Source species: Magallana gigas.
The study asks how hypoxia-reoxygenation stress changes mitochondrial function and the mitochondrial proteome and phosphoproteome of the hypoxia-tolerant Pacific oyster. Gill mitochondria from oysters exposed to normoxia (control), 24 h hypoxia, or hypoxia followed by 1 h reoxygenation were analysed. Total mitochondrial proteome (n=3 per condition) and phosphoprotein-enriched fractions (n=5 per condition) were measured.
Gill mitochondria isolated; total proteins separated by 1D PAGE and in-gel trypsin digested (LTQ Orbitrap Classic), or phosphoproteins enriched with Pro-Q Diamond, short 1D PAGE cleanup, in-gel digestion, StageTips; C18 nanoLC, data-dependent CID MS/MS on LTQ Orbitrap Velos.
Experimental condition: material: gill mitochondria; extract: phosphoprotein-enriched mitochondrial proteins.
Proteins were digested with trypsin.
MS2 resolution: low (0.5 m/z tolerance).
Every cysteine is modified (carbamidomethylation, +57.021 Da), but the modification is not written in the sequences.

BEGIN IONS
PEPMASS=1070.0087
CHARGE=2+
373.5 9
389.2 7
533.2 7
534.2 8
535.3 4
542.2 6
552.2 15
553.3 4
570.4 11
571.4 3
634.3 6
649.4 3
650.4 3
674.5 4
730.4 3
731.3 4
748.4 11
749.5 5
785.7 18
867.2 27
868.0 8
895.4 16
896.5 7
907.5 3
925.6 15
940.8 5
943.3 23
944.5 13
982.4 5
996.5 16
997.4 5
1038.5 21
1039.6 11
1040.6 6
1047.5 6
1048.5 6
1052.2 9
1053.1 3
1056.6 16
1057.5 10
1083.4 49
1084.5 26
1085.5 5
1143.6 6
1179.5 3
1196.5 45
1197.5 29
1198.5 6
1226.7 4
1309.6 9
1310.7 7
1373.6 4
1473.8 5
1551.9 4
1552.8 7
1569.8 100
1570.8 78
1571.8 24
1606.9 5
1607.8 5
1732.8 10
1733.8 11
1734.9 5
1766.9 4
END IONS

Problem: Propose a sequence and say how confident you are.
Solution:
1) SATFYPYIISTFNTCPEK (prob. 99%)

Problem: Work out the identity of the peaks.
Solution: 1569.8 -> y13+, 1570.8 -> y13+ isotope, 1083.4 -> y9+, 1196.5 -> y10+, 1197.5 -> y10+ isotope, 867.2 -> y14++, 1084.5 -> y9+ isotope, 943.3 -> b8+, 1038.5 -> b9-H2O+, 785.7 -> y13++, 1056.6 -> b9+, 895.4 -> y7+, 996.5 -> y8+, 552.2 -> b5-H2O+, 925.6 -> b8-H2O+, 944.5 -> b8+ isotope, 748.4 -> y6+, 1039.6 -> b9-H2O+ isotope, 570.4 -> b5+, 1733.8 -> y14+ isotope, 1057.5 -> b9+ isotope, 1732.8 -> y14+, 1309.6 -> y11+, 389.2 -> b4-H2O+, 1310.7 -> y11+ isotope, 1552.8 -> y13-NH3+, 896.5 -> y7+ isotope, 533.2 -> y4+, 634.3 -> y5+, 1143.6 -> b10+, 997.4 -> y8+ isotope, 1606.9 -> b14+, 749.5 -> y6+ isotope, 1607.8 -> b14+ isotope, 1226.7 -> b11-H2O+, 1373.6 -> b12-H2O+, 1551.9 -> y13-H2O+, 1766.9 -> b15+, 731.3 -> y6-NH3+, 730.4 -> y6-H2O+, 571.4 -> b5+ isotope, 1179.5 -> y10-NH3+, 649.4 -> b6-H2O+